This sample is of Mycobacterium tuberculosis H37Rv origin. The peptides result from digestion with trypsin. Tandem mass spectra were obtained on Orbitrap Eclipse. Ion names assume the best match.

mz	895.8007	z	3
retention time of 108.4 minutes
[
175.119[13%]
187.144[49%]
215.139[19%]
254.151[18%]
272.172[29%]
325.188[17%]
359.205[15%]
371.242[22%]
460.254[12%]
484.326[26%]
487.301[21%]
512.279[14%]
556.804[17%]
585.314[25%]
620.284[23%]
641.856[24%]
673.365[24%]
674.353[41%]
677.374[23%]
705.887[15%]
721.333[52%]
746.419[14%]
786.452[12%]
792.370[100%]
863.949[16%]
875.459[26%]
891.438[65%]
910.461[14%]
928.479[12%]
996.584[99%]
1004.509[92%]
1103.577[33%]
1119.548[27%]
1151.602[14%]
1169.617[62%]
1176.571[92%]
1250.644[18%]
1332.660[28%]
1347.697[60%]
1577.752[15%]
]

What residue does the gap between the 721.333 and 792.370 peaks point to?
A gap of 71.037 fits alanine (A), residue mass 71.037.

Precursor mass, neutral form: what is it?
The value is 2684.380 Da, the product of (m/z − 1.00728) and 3.

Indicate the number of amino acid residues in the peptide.
29 amino acid residues.

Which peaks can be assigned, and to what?
175.119: y(1)
187.144: int. TL-CO
215.139: int. TL
254.151: b(3)-H2O
272.172: y(2)
325.188: b(4)-H2O
359.205: y(3)
460.254: y(4)
620.284: y(5)
721.333: y(6)
792.370: y(7)
891.438: y(8)
910.461: b(11)-H2O
928.479: b(11)
1119.548: y(10)
1151.602: b(14)-H2O
1169.617: b(14)
1176.571: y(11)
1332.660: y(13)

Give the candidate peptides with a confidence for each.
{"LGTALGAN[Deamidated]GATLAGLAGVGDLVATC[Carbamidomethyl]TSPR": "90%"}